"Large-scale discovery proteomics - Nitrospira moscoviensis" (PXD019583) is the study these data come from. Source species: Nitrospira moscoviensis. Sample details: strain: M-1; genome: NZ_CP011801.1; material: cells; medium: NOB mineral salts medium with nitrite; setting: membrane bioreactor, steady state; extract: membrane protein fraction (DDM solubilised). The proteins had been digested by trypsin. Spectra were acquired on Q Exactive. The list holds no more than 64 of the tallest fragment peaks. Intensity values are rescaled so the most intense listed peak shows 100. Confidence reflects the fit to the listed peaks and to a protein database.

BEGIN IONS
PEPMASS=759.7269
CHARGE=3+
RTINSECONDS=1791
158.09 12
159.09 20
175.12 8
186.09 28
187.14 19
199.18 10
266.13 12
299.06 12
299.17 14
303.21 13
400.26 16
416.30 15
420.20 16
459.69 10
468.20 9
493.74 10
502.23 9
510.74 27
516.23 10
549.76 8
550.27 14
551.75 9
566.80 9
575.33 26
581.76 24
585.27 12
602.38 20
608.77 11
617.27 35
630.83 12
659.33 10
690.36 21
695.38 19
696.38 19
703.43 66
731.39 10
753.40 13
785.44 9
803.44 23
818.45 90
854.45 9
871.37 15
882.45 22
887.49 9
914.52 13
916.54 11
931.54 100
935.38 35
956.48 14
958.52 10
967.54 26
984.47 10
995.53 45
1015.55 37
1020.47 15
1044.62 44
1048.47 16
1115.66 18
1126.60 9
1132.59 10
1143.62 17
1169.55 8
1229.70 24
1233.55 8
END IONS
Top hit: M(+15.99)GNTRMNGGINALLDTWIRK
Match probability: 0.55
Runners-up: MGNTRM(+15.99)NGGINALLDTWIRK 0.45
The site of the modification is ambiguous.
What each peak is (top candidate):
158.09,int. NA-28
159.09,Imm-W
186.09,int. NA
299.17,int. INA
303.21,y2
416.30,y3
459.69,b9-17(2+)
468.20,b9(2+)
581.76,b11(2+)
602.38,y4
608.77,b12-17(2+)
617.27,b12(2+)
703.43,y5
818.45,y6
931.54,y7
935.38,b9
984.47,b10-64
1020.47,a10
1044.62,y8
1048.47,b10
1115.66,y9
1169.55,b12-64
1229.70,y10
1233.55,b12